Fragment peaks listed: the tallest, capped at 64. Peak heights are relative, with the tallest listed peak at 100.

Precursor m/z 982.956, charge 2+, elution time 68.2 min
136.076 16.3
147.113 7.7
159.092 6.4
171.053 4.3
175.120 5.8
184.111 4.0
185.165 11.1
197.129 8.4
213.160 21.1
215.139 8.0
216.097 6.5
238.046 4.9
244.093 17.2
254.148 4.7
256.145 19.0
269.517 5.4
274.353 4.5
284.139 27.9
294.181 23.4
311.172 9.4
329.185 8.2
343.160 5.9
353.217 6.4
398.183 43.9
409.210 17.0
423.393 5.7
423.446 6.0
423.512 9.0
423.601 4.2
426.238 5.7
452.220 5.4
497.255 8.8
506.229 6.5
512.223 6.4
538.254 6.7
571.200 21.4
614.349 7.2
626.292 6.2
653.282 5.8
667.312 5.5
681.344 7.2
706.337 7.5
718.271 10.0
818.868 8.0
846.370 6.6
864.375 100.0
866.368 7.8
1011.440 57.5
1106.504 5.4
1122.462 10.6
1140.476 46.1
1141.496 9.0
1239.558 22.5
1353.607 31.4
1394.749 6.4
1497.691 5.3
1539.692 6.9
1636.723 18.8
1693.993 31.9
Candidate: ITNPWNVEFPNDEDFK - very high
Mods: none
Molecular formula: C90H125N21O29
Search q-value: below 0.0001
Observed mass: 1963.897 Da
Fragment ions: [(864.375, "y(7)"), (1011.440, "y(8)"), (1140.476, "y(9)"), (398.183, "internal NPW"), (1353.607, "y(11)"), (284.139, "internal PW"), (294.181, "y(2)"), (1239.558, "y(10)"), (571.200, "internal PNDED"), (256.145, "internal PW-CO"), (1636.723, "y(13)"), (409.210, "y(3)"), (1122.462, "y(9)-H2O"), (718.271, "internal PNDEDF"), (311.172, "b(3)-H2O"), (497.255, "internal PWNV"), (197.129, "b(2)-H2O"), (329.185, "b(3)"), (818.868, "y(13)++"), (215.139, "b(2)"), (147.113, "y(1)"), (1539.692, "y(12)"), (538.254, "y(4)"), (846.370, "y(7)-H2O"), (506.229, "y(8)++"), (216.097, "internal TN"), (512.223, "internal NPWN"), (159.092, "imm. W"), (626.292, "internal PWNVE"), (343.160, "internal NVE"), (653.282, "y(5)"), (426.238, "b(4)")]

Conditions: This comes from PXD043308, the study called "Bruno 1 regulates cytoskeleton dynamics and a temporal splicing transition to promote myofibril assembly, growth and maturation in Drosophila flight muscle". The sample material stems from Drosophila melanogaster. Protease for the digest: trypsin. Instrument and fragmentation method: Q Exactive HF, HCD.